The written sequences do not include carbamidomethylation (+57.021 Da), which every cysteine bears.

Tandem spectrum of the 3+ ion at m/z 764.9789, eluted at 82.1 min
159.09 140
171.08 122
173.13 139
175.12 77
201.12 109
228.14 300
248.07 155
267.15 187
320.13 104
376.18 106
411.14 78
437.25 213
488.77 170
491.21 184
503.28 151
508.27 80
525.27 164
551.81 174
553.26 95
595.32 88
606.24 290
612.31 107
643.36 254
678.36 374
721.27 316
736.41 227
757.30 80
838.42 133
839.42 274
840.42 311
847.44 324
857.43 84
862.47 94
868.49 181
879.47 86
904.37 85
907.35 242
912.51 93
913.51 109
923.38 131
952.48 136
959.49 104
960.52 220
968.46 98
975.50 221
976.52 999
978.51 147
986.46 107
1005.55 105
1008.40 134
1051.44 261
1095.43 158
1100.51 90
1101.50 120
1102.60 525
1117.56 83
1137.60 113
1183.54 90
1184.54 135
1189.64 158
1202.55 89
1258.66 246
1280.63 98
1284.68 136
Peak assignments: 376.18: y3 +NDK, 491.21: y4 +D, 606.24: y5 +N(deam), 721.27: y6 +D, 907.35: y7 +W, 1008.40: y8 +T, 1095.43: y9 +S, 923.38: b8, 1051.44: b9 +Q, 267.15: a2, 159.09: W immonium
Plausible peptides:
  FFTSHN(deam)GMQFSTWDN(deam)DNDK - high, 85%
Modified residues: deamidation on N6 and deamidation on N15
Precursor error: +3.6 ppm
Intensity explained: 19%
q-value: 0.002
From protein: Fibrinogen gamma chain (FGG, P02679)
Protein positions: 329-347
Measured neutral mass: 2291.915 Da
Order not fixed by the main ion series: F1-M8, N17-K19

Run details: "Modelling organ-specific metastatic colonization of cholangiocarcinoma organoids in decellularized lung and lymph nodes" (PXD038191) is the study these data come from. The sample is from Homo sapiens. Sample conditions: material: decellularized lung tissue. Enzymatic digestion was performed using trypsin. The instrument in this experiment was Orbitrap Fusion Lumos; ions were fragmented by HCD.